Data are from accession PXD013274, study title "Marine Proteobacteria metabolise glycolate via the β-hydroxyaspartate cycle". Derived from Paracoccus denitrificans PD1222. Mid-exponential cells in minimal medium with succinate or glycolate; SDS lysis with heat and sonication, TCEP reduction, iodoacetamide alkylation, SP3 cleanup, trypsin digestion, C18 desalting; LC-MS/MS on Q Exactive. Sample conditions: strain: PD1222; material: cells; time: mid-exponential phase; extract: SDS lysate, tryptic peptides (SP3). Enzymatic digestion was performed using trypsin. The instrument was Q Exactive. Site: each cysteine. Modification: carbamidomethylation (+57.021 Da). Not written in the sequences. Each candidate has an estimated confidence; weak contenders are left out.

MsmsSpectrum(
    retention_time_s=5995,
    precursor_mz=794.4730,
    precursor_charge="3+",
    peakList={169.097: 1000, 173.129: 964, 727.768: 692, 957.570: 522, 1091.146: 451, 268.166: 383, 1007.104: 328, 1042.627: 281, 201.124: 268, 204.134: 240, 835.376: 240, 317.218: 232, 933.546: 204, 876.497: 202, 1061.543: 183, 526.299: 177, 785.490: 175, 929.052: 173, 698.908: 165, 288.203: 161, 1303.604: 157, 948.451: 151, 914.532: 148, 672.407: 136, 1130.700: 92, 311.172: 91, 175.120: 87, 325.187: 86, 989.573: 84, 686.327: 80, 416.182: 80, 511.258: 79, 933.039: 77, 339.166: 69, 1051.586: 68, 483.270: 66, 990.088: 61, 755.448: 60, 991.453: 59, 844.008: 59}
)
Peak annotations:
* 204.13 = y2 +GK
* 317.22 = y3 +L
* 672.41 = y7
* 785.49 = y8 +L
* 914.53 = y9 +E
* 1051.59 = y10 +H
* 526.30 = y10^2
* 844.01 = y16^2
* 929.05 = y18^2 +GI
* 957.57 = y19^2 +G
* 1007.10 = y20^2 +V
* 1042.63 = y21^2 +A
* 1091.15 = y22^2 +P
* 727.77 = y22^3
* 201.12 = b2 +SI
* 173.13 = a2
* 169.10 = internal PA
* 268.17 = internal PAV
* 325.19 = internal PAVG
Best match: SIPAVGGIIRPGLVHELGGQILGK (prob. 99%)
Modified residues: none | Molecular formula: C108H185N31O29 | Precursor mass error: +0.7 ppm | Share of listed intensity explained: 72% | Backbone bonds with an ion: 12 of 23 | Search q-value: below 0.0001 | Organism: Paracoccus denitrificans | Residues the ladder does not order: S1-I2, G7-I8, I9-V14, G18-I21, G23-K24